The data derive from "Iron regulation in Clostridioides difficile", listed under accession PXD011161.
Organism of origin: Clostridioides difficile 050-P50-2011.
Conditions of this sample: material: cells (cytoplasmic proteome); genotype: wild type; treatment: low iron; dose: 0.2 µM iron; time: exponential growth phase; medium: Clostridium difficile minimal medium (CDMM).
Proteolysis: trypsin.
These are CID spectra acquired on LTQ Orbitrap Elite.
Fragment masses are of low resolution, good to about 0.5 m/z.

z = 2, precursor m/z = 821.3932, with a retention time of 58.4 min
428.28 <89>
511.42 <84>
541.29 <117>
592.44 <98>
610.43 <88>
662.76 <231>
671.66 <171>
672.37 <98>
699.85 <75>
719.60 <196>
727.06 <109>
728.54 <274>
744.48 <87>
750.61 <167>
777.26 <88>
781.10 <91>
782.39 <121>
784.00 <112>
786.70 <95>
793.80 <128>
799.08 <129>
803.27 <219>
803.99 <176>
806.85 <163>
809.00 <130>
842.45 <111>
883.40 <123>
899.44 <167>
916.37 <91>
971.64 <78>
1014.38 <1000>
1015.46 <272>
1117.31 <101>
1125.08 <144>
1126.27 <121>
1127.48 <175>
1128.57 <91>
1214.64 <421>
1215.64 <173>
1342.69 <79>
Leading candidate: VSIQSLN(+0.98)GDWSSGYK [99%]
Modified residues: deamidation on N7
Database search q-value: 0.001
Peak assignments:
1014.38,y(9)
1214.64,y(11)
728.54,y(13) 2+
1015.46,y(9) isotope
1127.48,y(10)
1215.64,y(11) isotope
899.44,y(8)
782.39,b(8)-H2O
541.29,y(5)
842.45,y(7)
1128.57,y(10) isotope
428.28,b(4)
610.43,b(6)-H2O
1342.69,y(12)